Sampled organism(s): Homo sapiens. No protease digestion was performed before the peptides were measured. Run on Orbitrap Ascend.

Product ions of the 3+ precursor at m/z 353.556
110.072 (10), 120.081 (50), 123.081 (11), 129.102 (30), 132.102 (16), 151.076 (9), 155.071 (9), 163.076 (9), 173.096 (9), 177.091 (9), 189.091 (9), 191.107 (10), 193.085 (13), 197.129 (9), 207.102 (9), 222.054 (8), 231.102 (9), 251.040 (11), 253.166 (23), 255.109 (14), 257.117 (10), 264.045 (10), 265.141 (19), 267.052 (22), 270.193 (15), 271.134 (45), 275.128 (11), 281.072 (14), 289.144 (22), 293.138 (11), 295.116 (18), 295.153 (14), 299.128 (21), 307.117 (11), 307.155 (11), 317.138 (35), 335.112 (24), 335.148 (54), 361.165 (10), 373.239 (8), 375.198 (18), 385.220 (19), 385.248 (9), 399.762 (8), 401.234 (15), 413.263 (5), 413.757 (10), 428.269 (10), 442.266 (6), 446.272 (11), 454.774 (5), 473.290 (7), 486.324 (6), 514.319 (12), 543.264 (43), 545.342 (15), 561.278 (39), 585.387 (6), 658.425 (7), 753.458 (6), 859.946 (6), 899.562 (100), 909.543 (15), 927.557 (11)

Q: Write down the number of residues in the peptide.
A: Residues: 9.

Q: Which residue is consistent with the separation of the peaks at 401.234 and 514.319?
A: Gap 113.085: leucine or isoleucine (L/I), residue mass 113.084.

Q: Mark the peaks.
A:
- y1, 132.10
- y4, 446.27
- y5, 545.34
- y6, 658.43
- y8 2+, 473.29
- b2, 270.19
- b3, 401.23
- b4, 514.32
- b6 2+, 385.25
- b7 2+, 413.76
- b8, 927.56
- b2-NH3, 253.17
- b8-H2O, 909.54
- a3, 373.24
- a4, 486.32
- a8, 899.56

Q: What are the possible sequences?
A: IRMIVRGTL
How sure: 99%
Runners-up: nothing close

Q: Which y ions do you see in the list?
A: y1, y4, y5, y6 and y8.

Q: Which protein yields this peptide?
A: Serine/threonine-protein kinase PLK2 (PLK2, Q9NYY3), residues 445 to 453.

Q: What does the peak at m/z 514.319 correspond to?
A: At m/z 514.319 the ion is b4, which denotes the first 4 residues (IRMI), charge 1+.

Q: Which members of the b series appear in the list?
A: b2, b3, b4, b6, b7 and b8.